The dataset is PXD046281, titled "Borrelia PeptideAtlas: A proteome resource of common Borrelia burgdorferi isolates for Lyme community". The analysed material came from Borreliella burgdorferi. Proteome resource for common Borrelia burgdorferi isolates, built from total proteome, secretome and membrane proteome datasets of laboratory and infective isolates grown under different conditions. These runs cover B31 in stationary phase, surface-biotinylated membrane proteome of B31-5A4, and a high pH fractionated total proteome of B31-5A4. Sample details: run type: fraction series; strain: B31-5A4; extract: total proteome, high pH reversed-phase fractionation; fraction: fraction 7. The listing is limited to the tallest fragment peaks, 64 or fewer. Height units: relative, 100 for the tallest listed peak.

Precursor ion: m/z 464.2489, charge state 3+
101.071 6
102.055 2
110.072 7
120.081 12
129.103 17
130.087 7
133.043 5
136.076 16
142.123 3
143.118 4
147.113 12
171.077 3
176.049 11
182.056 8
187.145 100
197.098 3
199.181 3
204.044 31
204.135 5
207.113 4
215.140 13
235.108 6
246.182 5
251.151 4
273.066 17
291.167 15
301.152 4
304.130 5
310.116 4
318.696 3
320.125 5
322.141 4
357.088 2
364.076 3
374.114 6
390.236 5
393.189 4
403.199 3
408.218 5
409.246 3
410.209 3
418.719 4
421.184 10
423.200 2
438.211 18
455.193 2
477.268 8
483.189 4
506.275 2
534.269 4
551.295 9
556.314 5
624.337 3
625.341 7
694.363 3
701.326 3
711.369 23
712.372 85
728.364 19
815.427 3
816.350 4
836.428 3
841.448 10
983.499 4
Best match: KKT[Phospho]IQLAM[Oxidation]SFK, probability 65%; or KKTIQLAM[Oxidation]S[Phospho]FK, probability 20%
Assigned peaks under the best match: [(147.113, "y1"), (712.372, "y6"), (129.103, "b2²⁺"), (438.211, "b3"), (551.295, "b4"), (130.087, "y1-NH3"), (694.363, "y6-H2O"), (421.184, "b3-NH3"), (534.269, "b4-NH3"), (423.200, "KT[Phospho]I internal"), (101.071, "imm. Q"), (120.081, "imm. F")]